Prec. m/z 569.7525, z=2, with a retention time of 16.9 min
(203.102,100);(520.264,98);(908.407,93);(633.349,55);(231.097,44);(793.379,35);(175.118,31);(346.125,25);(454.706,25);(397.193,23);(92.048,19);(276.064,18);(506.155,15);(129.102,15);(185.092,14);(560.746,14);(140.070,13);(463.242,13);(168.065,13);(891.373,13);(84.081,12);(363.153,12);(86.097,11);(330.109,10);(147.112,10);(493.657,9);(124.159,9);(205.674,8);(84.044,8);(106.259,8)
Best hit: TEDC[Carbamidomethyl]IGC[Carbamidomethyl]KR (confidence 0.99)
Elemental formula: C43H75N15O17S2; Error: -0.2 ppm; Explained intensity: 82%; Bond coverage: 6 of 8; Order not fixed by the main ion series: T1-E2, C7-K8
What each peak is:
  84.044 immonium E-H2O
  84.081 immonium K-NH3
  86.097 immonium L/I
  175.118 y1
  203.102 a2
  231.097 b2
  276.064 int(DC[Carbamidomethyl])
  346.125 b3
  397.193 y6++
  454.706 y7++
  463.242 y3
  506.155 b4
  520.264 y4
  560.746 precursor-H2O++
  633.349 y5
  793.379 y6
  891.373 y7-NH3
  908.407 y7

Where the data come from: Sample details: organism: bacterioplankton community (unclassified bacteria); material: seawater, 0.2-3 µm filter fraction (free-living bacteria); setting: coastal North Sea, 1 m depth, spring phytoplankton bloom; time: sampling day 7; time of day: 9 pm (late); fraction: gel slice 19. The peptides result from digestion with trypsin. Setup: Q Exactive, HCD.